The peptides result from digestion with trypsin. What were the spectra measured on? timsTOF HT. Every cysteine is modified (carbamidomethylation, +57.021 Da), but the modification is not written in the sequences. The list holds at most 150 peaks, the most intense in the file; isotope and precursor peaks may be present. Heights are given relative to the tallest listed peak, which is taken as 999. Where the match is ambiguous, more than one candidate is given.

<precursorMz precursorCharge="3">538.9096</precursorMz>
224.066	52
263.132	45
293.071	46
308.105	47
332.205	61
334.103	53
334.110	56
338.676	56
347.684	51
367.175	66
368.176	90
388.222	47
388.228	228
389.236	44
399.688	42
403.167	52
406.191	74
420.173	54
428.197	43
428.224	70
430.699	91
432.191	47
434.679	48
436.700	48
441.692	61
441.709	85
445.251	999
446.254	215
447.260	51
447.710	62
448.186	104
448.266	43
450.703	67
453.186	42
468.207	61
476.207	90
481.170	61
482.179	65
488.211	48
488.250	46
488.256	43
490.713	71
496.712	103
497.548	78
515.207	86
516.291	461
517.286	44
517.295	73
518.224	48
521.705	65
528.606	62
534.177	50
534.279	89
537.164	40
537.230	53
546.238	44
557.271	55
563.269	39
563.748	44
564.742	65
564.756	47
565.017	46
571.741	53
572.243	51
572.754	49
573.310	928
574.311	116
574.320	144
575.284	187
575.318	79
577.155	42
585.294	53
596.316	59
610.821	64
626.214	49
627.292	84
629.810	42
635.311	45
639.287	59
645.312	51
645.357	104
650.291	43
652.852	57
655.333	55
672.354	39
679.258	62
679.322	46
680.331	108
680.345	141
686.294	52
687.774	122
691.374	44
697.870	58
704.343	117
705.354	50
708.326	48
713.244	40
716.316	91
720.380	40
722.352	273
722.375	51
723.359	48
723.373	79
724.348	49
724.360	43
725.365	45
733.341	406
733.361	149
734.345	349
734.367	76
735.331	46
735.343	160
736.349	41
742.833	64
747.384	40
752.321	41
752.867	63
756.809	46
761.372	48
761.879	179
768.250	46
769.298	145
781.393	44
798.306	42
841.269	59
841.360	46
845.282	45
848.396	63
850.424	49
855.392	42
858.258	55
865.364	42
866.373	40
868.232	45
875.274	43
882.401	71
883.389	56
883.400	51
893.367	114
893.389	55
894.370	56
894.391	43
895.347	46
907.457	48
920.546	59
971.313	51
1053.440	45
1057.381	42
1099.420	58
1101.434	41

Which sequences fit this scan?
1. IKMDSFCCGAGGGVR	confident

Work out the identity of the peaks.
  308.105 internal FC
  334.103 internal MDS
  367.175 y8++
  388.228 y4+
  428.224 y5-NH3+
  441.692 b7++
  445.251 y5+
  446.254 y5+ isotope
  447.260 y5+ 2nd isotope
  481.170 internal MDSF
  488.250 b4+
  516.291 y6+
  517.295 y6+ isotope
  521.705 b8++
  557.271 b5-H2O+
  573.310 y7+
  574.311 y7+ isotope
  575.284 b5+
  575.318 y7+ 2nd isotope
  704.343 b6-H2O+
  716.316 y8-NH3+
  722.352 b6+
  723.359 b6+ isotope
  724.360 b6+ 2nd isotope
  733.341 y8+
  734.345 y8+ isotope
  735.343 y8+ 2nd isotope
  736.349 y8+ 3rd isotope
  865.364 b7-NH3+
  866.373 b7-NH3+ isotope
  882.401 b7+
  883.400 b7+ isotope
  893.367 y9+
  894.370 y9+ isotope
  1099.420 b9+

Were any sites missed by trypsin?
1; cleavage was missed after K2.